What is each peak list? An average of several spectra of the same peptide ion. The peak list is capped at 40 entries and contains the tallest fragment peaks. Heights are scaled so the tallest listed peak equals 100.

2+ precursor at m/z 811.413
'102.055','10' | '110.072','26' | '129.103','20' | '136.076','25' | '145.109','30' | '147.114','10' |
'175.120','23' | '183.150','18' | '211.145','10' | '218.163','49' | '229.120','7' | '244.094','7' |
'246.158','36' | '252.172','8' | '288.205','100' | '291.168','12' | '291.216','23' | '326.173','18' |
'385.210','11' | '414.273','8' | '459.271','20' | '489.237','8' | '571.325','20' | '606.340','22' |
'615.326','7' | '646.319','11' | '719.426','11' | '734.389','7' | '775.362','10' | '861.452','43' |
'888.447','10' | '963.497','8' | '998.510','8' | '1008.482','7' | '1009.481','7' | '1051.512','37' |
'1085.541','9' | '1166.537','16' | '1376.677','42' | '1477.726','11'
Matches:
  [iTRAQ4plex]-TPLDYIENEDIR [99%]
PTMs: an iTRAQ 4-plex tag on the N-terminus; Elemental formula: C68[13C]3H112N17[15N]O25; Calculated monoisotopic mass: 1620.8117 Da; Share of listed intensity explained: 65%; Residues the ladder does not order: P2-L3, N8-D10
Peak annotations:
  102.055 imm E
  136.076 imm Y
  145.109 intact tag
  175.120 y1
  183.150 internal PL-CO
  211.145 internal PL
  218.163 a1
  229.120 internal LD
  244.094 internal EN
  246.158 b1
  288.205 y2
  326.173 internal PLD
  489.237 internal PLDY
  571.325 b4
  646.319 y5
  734.389 b5
  775.362 y6
  888.447 y7
  1051.512 y8
  1166.537 y9
  1376.677 y11

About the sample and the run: Sampled organism(s): Plasmodium falciparum. Tandem mass spectra were obtained by HCD.